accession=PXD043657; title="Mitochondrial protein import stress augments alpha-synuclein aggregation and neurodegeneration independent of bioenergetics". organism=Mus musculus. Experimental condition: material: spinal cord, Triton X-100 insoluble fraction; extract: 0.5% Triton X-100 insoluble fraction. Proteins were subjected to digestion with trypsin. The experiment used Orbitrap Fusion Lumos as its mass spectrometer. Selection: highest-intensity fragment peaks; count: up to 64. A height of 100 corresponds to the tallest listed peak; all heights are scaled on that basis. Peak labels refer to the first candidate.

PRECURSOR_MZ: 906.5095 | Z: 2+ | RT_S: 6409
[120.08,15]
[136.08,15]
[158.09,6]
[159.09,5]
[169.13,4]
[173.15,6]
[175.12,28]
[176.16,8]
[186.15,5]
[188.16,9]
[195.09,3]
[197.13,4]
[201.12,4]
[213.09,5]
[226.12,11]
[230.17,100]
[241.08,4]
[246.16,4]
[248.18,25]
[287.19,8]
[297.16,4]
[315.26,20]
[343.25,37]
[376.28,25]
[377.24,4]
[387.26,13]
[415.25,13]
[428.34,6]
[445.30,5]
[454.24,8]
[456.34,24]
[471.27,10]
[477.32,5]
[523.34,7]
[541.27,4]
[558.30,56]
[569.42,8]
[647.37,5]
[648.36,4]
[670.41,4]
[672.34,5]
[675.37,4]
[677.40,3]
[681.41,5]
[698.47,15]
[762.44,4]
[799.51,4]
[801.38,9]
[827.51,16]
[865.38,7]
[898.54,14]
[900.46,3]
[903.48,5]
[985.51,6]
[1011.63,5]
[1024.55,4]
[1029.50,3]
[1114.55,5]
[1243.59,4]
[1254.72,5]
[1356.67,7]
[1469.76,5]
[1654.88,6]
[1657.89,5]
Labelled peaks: y1 +R (175.12) | y2 +A (246.16) | y4 +PQ (471.27) | y5 +S (558.30) | y7 +QD (801.38) | y9 +AL (985.51) | y10 +E (1114.55) | y11 +E (1243.59) | y12 +L (1356.67) | y13 +L (1469.76) | b1 +(+229.16)-L (343.25) | b2 +L (456.34) | b3 +L (569.42) | b4 +E (698.47) | b5 +E (827.51) | b6 +A (898.54) | b7 +L (1011.63) | b9 +QD (1254.72) | y1-NH3 (158.09) | y4-NH3 (454.24) | y5-NH3 (541.27) | a1 (315.26) | a2 (428.34) | a5 (799.51) | internal-PQ (226.12) | internal-PQA (297.16) | intact tag (230.17)
Rank 1: (+229.16)-LLLEEALQDSPQAR (confident)
Mass error: +2.9 ppm
Intensity explained: 62%
Cleavages seen: 11 of 13
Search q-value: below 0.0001
Source protein: DCC-interacting protein 13-beta (Appl2, Q8K3G9)
Protein positions: 7-20
Organism: Mus musculus
Observed mass: 1811.004 Da
Stretches of unproven order: Q8-D9, P11-Q12